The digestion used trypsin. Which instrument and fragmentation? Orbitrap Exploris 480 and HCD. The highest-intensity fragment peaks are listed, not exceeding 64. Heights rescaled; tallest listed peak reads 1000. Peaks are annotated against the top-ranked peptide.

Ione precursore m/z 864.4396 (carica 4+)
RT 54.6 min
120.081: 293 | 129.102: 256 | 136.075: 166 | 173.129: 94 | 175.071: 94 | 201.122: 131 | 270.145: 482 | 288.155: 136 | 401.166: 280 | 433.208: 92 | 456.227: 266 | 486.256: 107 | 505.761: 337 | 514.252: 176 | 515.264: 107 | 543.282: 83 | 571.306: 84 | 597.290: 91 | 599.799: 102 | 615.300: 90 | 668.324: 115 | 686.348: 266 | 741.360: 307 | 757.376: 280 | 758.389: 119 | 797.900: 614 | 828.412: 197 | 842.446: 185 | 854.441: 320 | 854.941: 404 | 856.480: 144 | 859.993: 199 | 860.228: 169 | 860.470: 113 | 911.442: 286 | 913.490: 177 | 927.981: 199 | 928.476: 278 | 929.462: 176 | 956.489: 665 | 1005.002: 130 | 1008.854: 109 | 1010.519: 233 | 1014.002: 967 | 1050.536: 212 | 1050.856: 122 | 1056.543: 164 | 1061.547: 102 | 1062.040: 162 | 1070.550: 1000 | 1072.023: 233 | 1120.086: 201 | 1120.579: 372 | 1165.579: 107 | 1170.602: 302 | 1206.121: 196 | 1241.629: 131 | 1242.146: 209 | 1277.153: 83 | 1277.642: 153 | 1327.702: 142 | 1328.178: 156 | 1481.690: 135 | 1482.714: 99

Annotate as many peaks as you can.
686.348 (y6), 842.446 (y8), 913.490 (y9), 1050.536 (y10), 1165.579 (y11), 1481.690 (y14), 741.360 (y14 2+), 797.900 (y15 2+), 854.441 (y16 2+), 927.981 (y17 2+), 956.489 (y18 2+), 1014.002 (y19 2+), 1070.550 (y20 2+), 1120.086 (y21 2+), 1170.602 (y22 2+), 1206.121 (y23 2+), 1241.629 (y24 2+), 1277.153 (y25 2+), 1327.702 (y26 2+), 1056.543 (y31 3+), 175.071 (b2), 288.155 (b3), 486.256 (b5), 1005.002 (y19-H2O 2+), 1061.547 (y20-H2O 2+), 1062.040 (y20-NH3 2+), 270.145 (b3-H2O), 173.129 (internal SI-CO), 201.122 (internal SI), 401.166 (internal PTSD), 433.208 (internal IDGF), 514.252 (internal PTSDI), 615.300 (internal PTSDIT), 120.081 (immonium F), 854.941 (y16 2+ 13C), 928.476 (y17 2+ 13C), 1120.579 (y21 2+ 13C)

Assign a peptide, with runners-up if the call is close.
SSIPTSDITAAATVIDGFIISQTDHAGVTATHTR
Estimated confidence: 99%